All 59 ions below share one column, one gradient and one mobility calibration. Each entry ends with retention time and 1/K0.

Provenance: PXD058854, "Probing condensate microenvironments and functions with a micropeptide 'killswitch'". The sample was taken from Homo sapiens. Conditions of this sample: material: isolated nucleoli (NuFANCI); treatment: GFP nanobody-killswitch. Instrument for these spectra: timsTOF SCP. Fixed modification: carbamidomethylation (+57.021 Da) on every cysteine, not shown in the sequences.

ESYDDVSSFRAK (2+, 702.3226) RT 21.4 min; 1/K0 = 0.979
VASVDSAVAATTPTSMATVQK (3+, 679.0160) RT 32.6 min; 1/K0 = 0.987
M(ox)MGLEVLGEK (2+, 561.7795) RT 35.6 min; 1/K0 = 0.836
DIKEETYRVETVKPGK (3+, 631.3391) RT 21.0 min; 1/K0 = 0.858
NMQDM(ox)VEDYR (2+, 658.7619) RT 21.1 min; 1/K0 = 0.954
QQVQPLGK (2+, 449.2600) RT 14.6 min; 1/K0 = 0.801
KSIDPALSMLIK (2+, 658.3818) RT 40.9 min; 1/K0 = 0.972
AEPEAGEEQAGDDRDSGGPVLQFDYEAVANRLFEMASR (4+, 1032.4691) RT 60.7 min; 1/K0 = 1.017
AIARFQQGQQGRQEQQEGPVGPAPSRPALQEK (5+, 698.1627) RT 22.5 min; 1/K0 = 0.967
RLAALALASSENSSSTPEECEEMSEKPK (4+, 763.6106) RT 30.2 min; 1/K0 = 1.008
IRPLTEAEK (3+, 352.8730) RT 15.3 min; 1/K0 = 0.708
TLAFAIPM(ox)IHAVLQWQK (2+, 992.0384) RT 54.9 min; 1/K0 = 1.225
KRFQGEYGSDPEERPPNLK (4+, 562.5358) RT 18.6 min; 1/K0 = 0.873
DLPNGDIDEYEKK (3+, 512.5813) RT 24.3 min; 1/K0 = 0.785
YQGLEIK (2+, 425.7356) RT 24.0 min; 1/K0 = 0.779
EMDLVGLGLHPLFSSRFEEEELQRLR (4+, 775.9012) RT 53.8 min; 1/K0 = 0.999
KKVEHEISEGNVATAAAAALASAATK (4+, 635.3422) RT 39.5 min; 1/K0 = 0.943
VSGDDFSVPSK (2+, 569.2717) RT 22.9 min; 1/K0 = 0.845
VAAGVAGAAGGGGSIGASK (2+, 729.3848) RT 18.9 min; 1/K0 = 0.987
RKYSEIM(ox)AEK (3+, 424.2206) RT 11.4 min; 1/K0 = 0.707
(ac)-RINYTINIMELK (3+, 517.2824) RT 41.1 min; 1/K0 = 0.793
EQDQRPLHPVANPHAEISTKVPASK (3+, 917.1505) RT 20.8 min; 1/K0 = 1.026
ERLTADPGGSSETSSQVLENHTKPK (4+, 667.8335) RT 19.7 min; 1/K0 = 0.916
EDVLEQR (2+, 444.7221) RT 16.1 min; 1/K0 = 0.781
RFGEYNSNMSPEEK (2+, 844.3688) RT 19.1 min; 1/K0 = 1.064
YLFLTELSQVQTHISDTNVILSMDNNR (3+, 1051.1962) RT 60.1 min; 1/K0 = 1.093
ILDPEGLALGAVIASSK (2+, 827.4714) RT 53.8 min; 1/K0 = 1.101
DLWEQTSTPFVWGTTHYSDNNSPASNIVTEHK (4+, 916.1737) RT 47.6 min; 1/K0 = 1.047
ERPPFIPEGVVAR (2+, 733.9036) RT 35.5 min; 1/K0 = 1.065
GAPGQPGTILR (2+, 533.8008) RT 23.0 min; 1/K0 = 0.845
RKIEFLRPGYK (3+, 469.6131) RT 20.0 min; 1/K0 = 0.757
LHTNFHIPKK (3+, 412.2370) RT 17.3 min; 1/K0 = 0.714
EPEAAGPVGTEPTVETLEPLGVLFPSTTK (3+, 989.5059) RT 60.4 min; 1/K0 = 1.182
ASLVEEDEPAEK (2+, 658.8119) RT 18.9 min; 1/K0 = 0.919
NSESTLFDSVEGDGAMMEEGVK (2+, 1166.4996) RT 45.1 min; 1/K0 = 1.243
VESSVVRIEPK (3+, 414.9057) RT 20.4 min; 1/K0 = 0.789
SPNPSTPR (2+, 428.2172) RT 11.2 min; 1/K0 = 0.759
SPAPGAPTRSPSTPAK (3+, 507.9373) RT 13.1 min; 1/K0 = 0.799
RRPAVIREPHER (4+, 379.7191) RT 11.1 min; 1/K0 = 0.709
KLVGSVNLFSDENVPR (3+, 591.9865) RT 38.1 min; 1/K0 = 0.862
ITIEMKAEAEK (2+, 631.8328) RT 22.3 min; 1/K0 = 0.959
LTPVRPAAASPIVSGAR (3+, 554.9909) RT 27.4 min; 1/K0 = 0.797
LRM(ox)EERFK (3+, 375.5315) RT 16.3 min; 1/K0 = 0.692
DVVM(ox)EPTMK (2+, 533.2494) RT 20.5 min; 1/K0 = 0.849
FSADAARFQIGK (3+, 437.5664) RT 29.3 min; 1/K0 = 0.768
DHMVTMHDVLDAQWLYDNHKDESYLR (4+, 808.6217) RT 44.6 min; 1/K0 = 0.990
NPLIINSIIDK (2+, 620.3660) RT 43.6 min; 1/K0 = 0.920
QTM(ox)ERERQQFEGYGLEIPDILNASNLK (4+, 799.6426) RT 50.2 min; 1/K0 = 1.005
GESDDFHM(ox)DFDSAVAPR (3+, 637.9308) RT 29.9 min; 1/K0 = 0.882
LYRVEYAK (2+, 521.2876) RT 17.6 min; 1/K0 = 0.890
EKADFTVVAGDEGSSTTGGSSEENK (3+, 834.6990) RT 23.0 min; 1/K0 = 0.955
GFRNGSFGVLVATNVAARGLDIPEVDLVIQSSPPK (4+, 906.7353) RT 61.4 min; 1/K0 = 1.176
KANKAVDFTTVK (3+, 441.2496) RT 18.2 min; 1/K0 = 0.744
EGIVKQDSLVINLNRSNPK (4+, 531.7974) RT 32.1 min; 1/K0 = 0.855
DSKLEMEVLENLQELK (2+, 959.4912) RT 53.4 min; 1/K0 = 1.156
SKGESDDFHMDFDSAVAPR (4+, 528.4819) RT 33.4 min; 1/K0 = 0.834
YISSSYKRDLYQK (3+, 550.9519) RT 17.5 min; 1/K0 = 0.808
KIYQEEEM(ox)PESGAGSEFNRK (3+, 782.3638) RT 18.3 min; 1/K0 = 1.011
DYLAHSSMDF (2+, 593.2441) RT 35.9 min; 1/K0 = 0.890